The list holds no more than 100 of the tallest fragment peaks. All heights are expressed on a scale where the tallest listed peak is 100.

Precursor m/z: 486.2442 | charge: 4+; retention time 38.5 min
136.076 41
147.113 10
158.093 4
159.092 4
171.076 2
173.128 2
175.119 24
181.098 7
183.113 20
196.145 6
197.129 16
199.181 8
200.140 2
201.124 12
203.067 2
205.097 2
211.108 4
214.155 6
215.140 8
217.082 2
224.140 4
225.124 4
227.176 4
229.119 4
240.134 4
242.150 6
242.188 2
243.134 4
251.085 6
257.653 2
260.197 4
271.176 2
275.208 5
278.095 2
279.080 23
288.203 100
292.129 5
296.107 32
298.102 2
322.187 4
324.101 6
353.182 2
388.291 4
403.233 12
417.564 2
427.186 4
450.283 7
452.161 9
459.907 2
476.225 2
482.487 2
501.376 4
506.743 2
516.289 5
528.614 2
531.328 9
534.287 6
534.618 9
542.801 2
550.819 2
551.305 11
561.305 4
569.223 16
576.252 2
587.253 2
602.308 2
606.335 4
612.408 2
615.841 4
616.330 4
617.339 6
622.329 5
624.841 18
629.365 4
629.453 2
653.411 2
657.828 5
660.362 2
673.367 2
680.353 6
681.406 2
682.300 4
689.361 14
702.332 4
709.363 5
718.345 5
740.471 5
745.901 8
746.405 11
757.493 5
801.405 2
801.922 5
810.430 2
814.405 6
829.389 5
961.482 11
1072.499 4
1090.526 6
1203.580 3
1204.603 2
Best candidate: C(+57.02)YQLEFGRDLEKDIR
Confidence: 99%
Modifications: carbamidomethylation on C1
Formula: C84H132N24O27S
Error: +3.2 ppm
From protein: Annexin A7 (Anxa7, Q07076)
Protein positions: 273-287
Species: Mus musculus
Residues whose order the peaks leave open: C1-Y2, G7-L10
Interpreted peaks: Y immonium (136.076) | y1-NH3+ (158.093) | y1+ (175.119) | internal DL-CO (201.124) | internal FG (205.097) | internal QL-CO (214.155) | internal LE-CO (215.140) | internal LE-H2O (225.124) | internal DL (229.119) | internal QL (242.150) | internal LE (243.134) | y4-NH3++ (257.653) | y2-NH3+ (271.176) | y2+ (288.203) | internal YQ (292.129) | a2+ (296.107) | b2+ (324.101) | y3+ (403.233) | b3+ (452.161) | y11+++ (459.907) | internal FGRD (476.225) | y4+ (531.328) | y9++ (551.305) | b9-H2O++ (576.252) | y10-H2O++ (615.841) | y10-NH3++ (616.330) | y10++ (624.841) | y5+ (660.362) | y11-H2O++ (680.353) | y11++ (689.361) | y12++ (745.901) | y12++ isotope (746.405)

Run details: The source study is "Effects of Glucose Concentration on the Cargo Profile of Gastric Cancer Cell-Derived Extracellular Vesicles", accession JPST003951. organism=Mus musculus. Recorded for this sample: strain: GAN-KP gastric cancer cells; material: extracellular vesicles from conditioned medium. Digestion was done with trypsin. Mass spectrometer: Q Exactive.